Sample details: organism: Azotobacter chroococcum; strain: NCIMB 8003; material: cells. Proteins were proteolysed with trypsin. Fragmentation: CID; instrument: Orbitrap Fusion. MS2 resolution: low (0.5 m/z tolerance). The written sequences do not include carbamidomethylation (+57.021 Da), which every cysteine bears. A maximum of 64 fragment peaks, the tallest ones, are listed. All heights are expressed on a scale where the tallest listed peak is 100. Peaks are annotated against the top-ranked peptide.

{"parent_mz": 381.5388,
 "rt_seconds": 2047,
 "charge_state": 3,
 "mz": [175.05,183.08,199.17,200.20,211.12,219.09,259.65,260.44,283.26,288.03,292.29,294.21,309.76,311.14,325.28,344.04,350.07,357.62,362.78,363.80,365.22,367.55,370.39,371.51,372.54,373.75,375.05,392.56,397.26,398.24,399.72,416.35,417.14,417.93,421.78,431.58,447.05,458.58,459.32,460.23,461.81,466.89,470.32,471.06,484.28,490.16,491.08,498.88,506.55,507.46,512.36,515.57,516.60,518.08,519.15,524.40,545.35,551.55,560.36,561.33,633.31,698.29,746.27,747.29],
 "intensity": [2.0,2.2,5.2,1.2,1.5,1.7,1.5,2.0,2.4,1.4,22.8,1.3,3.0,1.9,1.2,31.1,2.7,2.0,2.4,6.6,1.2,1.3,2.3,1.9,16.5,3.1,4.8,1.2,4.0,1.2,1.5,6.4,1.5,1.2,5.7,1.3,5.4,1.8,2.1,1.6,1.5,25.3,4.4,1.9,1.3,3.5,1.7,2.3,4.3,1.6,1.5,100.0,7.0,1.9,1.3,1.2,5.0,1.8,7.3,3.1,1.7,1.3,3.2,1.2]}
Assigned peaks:
- 397.26: y3 +IHK
- 292.29: y5^2+ +AD
- 466.89: y8^2+ +AYD
- 515.57: y9^2+ +P
- 344.04: y9^3+
- 560.36: b5
- 746.27: b7 +AD
- 498.88: b9^2+ +IH
- 183.08: a2
- 398.24: y3 isotope
- 561.33: b5 isotope
- 747.29: b7 isotope
Matches: {"LPAYDADIHK": "secure"}
Modifications: none
Intensity explained: 59%
Bond coverage: 5 of 9
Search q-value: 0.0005
Measured neutral mass: 1141.595 Da